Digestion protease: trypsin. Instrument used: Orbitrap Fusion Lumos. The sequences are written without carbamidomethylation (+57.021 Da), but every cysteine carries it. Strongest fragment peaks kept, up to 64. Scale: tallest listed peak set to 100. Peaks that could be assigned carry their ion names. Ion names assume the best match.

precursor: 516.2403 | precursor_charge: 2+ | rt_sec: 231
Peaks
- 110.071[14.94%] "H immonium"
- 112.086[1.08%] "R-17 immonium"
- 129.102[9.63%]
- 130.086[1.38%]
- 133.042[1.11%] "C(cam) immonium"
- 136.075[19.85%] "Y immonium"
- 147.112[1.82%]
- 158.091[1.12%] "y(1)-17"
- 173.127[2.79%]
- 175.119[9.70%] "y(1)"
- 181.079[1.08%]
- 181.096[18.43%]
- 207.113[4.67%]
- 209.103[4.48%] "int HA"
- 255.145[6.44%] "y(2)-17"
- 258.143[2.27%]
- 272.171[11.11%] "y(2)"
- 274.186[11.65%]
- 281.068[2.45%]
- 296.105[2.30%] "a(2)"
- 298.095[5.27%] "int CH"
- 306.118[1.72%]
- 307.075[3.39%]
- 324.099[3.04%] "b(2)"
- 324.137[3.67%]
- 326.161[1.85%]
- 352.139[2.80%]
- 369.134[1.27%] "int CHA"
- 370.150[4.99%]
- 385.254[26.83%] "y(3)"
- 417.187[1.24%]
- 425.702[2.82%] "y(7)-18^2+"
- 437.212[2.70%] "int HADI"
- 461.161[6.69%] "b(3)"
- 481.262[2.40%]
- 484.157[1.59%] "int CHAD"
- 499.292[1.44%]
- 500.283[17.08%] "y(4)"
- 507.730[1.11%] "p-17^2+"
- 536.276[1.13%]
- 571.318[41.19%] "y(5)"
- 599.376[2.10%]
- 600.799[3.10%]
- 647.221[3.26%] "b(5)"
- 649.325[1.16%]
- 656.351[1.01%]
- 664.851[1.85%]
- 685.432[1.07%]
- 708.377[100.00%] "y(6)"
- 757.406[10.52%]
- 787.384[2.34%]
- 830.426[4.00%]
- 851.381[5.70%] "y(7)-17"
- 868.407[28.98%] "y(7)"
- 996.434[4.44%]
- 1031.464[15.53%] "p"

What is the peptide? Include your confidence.
YCHADIPR 99%

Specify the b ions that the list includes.
b2, b3 and b5.